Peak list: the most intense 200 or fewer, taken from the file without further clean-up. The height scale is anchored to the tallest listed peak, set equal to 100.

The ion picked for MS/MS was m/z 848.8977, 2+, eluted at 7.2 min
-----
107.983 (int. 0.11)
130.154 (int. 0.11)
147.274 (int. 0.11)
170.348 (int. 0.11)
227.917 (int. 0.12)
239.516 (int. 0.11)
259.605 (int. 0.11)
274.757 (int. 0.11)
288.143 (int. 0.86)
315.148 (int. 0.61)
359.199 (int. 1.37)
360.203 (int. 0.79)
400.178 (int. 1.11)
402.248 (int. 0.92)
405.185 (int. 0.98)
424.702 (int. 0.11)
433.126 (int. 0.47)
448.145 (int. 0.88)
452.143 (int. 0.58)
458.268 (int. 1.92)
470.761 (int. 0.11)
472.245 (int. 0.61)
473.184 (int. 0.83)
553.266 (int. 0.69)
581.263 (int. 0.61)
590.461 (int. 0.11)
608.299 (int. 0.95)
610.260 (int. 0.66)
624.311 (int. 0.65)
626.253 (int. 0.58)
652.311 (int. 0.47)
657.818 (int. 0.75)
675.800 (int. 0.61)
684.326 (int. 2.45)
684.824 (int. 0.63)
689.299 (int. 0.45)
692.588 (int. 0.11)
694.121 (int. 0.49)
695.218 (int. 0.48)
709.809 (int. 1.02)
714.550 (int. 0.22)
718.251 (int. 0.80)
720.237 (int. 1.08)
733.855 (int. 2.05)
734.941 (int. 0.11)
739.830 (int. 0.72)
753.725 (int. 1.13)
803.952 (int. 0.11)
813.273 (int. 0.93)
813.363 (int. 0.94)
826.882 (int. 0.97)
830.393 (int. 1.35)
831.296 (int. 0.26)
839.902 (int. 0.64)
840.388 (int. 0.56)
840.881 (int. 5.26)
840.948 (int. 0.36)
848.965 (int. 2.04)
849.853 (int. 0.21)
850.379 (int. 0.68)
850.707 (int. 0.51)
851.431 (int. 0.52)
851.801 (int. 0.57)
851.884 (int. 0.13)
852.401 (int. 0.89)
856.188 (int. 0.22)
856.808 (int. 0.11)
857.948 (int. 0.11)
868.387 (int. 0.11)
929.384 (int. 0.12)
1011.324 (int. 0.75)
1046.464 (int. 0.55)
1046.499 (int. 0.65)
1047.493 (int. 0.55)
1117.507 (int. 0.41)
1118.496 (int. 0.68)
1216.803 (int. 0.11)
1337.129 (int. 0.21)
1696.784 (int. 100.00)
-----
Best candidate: TEVNHANTNEEVPSR, probability 90%
Theoretical neutral mass: 1695.7812 Da | Error: -0.2 ppm | Protein match: Partitioning protein REP2 (REP2, P03872) | Neutral mass: 1695.781 Da
Peak identities: 359.20 [y(3)+], 458.27 [y(4)+], 553.27 [a(5)+], 581.26 [b(5)+], 652.31 [b(6)+], 675.80 [y(12)-NH3++], 684.33 [y(12)++], 684.82 [y(12)++ iso1], 709.81 [b(13)-NH3++], 733.86 [y(13)++], 813.36 [y(7)-NH3+], 830.39 [y(7)+], 840.39 [precursor-NH3++], 1696.78 [precursor+]

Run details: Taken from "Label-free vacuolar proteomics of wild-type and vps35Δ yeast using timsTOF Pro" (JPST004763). Source organism: Saccharomyces cerevisiae. Recorded for this sample: strain: BY4741; material: isolated vacuoles; genotype: vps35 deletion; time: stationary phase. Enzymatic digestion was performed using trypsin. Measurements were performed with timsTOF Pro as the instrument.